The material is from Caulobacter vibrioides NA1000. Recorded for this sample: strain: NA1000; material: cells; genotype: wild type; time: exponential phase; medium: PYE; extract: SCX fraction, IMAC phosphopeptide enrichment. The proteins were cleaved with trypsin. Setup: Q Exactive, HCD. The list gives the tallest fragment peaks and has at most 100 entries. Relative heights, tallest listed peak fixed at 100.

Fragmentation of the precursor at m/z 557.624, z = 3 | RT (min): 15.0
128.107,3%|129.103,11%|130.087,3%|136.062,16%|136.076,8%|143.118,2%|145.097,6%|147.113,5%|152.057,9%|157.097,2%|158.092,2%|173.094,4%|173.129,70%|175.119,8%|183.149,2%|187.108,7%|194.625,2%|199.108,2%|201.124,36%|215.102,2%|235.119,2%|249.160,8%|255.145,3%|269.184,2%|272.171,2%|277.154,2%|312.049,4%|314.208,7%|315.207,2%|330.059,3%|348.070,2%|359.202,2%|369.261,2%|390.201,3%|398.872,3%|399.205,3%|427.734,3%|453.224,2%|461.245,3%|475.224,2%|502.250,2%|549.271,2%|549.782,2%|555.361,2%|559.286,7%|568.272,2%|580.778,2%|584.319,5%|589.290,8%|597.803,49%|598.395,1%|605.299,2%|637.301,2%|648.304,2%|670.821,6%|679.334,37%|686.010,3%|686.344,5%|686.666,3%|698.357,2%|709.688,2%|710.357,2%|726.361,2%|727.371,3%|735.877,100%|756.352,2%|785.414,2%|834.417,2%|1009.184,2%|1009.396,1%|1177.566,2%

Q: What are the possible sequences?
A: TVIYPNERNPQSPR, confident

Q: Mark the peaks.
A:
735.877 y12^2
173.129 a2
597.803 y10^2
679.334 y11^2
201.124 b2
249.160 internal IY-28
175.119 y1
136.076 imm. Y
589.290 y10-17^2
314.208 b3
670.821 y11-17^2
584.319 y5
427.734 y7^2
727.371 y12-17^2
255.145 y2-17
272.171 y2
453.224 y11^3
277.154 internal IY
1177.566 y10-17
785.414 y13^2
359.202 y3
158.092 y1-17
549.271 y9^2
698.357 y6